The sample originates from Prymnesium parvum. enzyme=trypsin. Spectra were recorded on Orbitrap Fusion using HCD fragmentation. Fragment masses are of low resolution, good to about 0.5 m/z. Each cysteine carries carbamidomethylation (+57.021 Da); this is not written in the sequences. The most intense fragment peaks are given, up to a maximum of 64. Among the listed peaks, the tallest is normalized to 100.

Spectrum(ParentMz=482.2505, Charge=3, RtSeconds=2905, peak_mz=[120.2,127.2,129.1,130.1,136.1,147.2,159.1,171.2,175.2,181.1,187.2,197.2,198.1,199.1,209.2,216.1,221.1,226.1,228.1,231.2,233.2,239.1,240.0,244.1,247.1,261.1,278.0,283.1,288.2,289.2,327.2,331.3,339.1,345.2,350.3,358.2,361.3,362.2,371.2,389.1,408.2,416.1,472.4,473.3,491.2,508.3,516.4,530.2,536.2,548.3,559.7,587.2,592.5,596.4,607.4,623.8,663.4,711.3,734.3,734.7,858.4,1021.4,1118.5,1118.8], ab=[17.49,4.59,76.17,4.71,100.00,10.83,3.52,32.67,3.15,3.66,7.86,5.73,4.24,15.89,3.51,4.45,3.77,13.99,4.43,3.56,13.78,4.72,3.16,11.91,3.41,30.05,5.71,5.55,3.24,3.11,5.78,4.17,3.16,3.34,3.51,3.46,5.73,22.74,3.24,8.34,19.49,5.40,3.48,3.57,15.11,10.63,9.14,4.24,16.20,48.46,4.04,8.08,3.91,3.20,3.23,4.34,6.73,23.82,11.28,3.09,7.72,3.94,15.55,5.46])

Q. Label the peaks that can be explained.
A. 147.2 is y1, 261.1 is y2, 362.2 is y3, 491.2 is y4, 548.3 is y5, 711.3 is y6, 858.4 is y7, 1021.4 is y8, 1118.5 is y9, 559.7 is y9²⁺, 623.8 is y10²⁺, 199.1 is b2, 327.2 is b3, 587.2 is b5, 734.3 is b6, 129.1 is y1-H2O, 244.1 is y2-NH3, 345.2 is y3-NH3, 473.3 is y4-H2O, 530.2 is y5-H2O, 181.1 is b2-H2O, 171.2 is a2, 120.2 is Imm-F, 136.1 is Imm-Y

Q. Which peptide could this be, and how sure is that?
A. VVKPYFYGETNK
Reliability: confident

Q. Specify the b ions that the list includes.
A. b2, b3, b5 and b6.

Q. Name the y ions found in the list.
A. y1, y2, y3, y4, y5, y6, y7, y8, y9 and y10.

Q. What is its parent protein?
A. Vesicle-fusing ATPase (AB1Y20_005178, A0AB34J5U5), residues 218 to 229.